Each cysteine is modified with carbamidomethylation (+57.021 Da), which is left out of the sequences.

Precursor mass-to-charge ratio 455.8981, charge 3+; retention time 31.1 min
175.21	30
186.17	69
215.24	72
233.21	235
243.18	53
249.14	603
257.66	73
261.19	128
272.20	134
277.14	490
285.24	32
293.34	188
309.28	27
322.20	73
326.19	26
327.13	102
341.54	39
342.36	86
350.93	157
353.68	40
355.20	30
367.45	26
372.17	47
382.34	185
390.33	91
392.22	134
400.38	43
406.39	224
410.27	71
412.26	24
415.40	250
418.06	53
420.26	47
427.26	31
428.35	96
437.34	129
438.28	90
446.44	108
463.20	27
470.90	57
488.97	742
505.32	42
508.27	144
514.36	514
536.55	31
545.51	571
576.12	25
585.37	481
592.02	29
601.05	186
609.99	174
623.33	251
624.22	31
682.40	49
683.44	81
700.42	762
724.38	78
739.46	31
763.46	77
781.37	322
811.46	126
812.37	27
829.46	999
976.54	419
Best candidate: FELFEDAGGKPR [near certain, 99%]
Calculated mass: 1364.6725 Da
Bond coverage: 10 of 11
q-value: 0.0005
Observed mass: 1364.672 Da
Residues the ladder does not order: none
Identified fragments:
mz,ion
175.21,y1+
249.14,a2+
257.66,y5++
272.20,y2+
277.14,b2+
293.34,y6++
350.93,y7++
372.17,b3-H2O+
382.34,y3-H2O+ or b6-H2O++
390.33,b3+
400.38,y3+
406.39,y8-H2O++
415.40,y8++
446.44,b8-H2O++
488.97,y9++
514.36,y5+
545.51,y10++
585.37,y6+
601.05,y11-H2O++
609.99,y11++
682.40,y7-H2O+
700.42,y7+
763.46,b6-H2O+
781.37,b6+
811.46,y8-H2O+
812.37,y8-H2O+ isotope
829.46,y8+
976.54,y9+

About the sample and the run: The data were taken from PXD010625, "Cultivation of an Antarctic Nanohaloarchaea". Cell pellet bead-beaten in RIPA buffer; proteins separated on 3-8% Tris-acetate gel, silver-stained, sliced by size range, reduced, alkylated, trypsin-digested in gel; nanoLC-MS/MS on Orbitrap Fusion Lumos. Experimental condition: run type: fraction series; organism: Candidatus Nanohaloarchaeum antarcticus with Halorubrum lacusprofundi (enrichment co-culture); material: cells (whole cell protein extract); extract: SDS-PAGE gel slice, in-gel trypsin digest; fraction: gel slice 175-315 kDa. The peptides result from digestion with trypsin. Instrument | Orbitrap Fusion Lumos. Fragments were measured at unit resolution, so match them within 0.5 m/z.